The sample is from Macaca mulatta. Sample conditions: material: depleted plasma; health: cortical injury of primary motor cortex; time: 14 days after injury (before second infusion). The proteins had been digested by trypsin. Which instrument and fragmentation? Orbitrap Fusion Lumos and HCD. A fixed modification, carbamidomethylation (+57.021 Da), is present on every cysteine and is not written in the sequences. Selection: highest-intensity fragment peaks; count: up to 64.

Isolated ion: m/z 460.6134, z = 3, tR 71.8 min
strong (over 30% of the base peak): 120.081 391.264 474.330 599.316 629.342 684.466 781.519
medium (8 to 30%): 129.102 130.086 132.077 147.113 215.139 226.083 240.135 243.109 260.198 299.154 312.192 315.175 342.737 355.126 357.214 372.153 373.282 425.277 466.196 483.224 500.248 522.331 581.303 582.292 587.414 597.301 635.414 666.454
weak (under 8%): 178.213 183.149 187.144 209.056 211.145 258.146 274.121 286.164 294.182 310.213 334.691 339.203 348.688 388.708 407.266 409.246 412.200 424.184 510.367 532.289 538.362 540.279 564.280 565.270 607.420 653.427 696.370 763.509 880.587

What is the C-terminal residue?
K (lysine).

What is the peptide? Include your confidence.
NQEKVPPLTLLK (very strong, 99%)

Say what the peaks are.
684.466	y6
781.519	y7
391.264	y7++
599.316	b5
474.330	y4
587.414	y5
243.109	b2
129.102	y1-H2O
372.153	b3
147.113	y1
240.135	internal-EK-H2O
260.198	y2
582.292	b5-NH3
483.224	b4-NH3
425.277	internal-PLTL
500.248	b4
226.083	b2-NH3
357.214	internal-EKV
312.192	internal-PLT
522.331	internal-PPLTL
130.086	y1-NH3
373.282	y3
666.454	y6-H2O
342.737	y6++
581.303	b5-H2O
635.414	internal-PPLTLL
215.139	internal-LT
355.126	b3-NH3
538.362	internal-PLTLL
348.688	b6++
258.146	internal-EK
407.266	internal-VPPL
696.370	b6
763.509	y7-H2O
339.203	internal-EKV-H2O
880.587	y8
187.144	y3++
294.182	internal-VPP
211.145	internal-PL
409.246	internal-PPLT
183.149	internal-PL-CO

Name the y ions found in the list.
y1, y2, y3, y4, y5, y6, y7 and y8.